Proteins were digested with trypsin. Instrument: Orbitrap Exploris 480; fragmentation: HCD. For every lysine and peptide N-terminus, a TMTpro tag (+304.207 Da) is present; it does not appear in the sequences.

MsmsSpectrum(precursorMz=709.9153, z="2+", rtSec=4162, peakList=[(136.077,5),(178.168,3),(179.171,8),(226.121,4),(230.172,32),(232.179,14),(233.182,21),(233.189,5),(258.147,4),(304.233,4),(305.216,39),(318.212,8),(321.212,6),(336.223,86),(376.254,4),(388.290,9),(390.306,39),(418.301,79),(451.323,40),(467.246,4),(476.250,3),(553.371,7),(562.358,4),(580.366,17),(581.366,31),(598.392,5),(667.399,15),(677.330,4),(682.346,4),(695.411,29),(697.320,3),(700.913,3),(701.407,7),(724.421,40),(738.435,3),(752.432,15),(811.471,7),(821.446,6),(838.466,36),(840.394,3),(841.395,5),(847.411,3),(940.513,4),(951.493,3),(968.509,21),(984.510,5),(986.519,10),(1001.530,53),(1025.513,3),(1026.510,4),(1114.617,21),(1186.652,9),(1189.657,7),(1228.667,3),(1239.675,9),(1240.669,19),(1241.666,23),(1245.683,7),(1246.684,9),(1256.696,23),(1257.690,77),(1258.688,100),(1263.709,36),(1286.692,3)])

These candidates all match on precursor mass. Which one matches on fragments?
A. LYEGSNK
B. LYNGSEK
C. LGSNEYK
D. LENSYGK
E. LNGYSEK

B = LYNGSEK. b and y ions matched in the spectrum: 6 for A, 11 for B, 5 for C, 4 for D and 7 for E.

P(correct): 99%
Marked peaks:
  418.301 b1
  1001.530 y6
  724.421 y4
  451.323 y1
  305.216 cleaved tag
  390.306 a1
  838.466 y5
  581.366 b2
  695.411 b3
  968.509 b6
  580.366 y2
  667.399 y3
  752.432 b4
  553.371 a2
  701.407 prec-17(2+)
  821.446 b5-18
  136.077 imm Y
  984.510 y6-17
  562.358 y2-18
  940.513 a6
  700.913 prec-18(2+)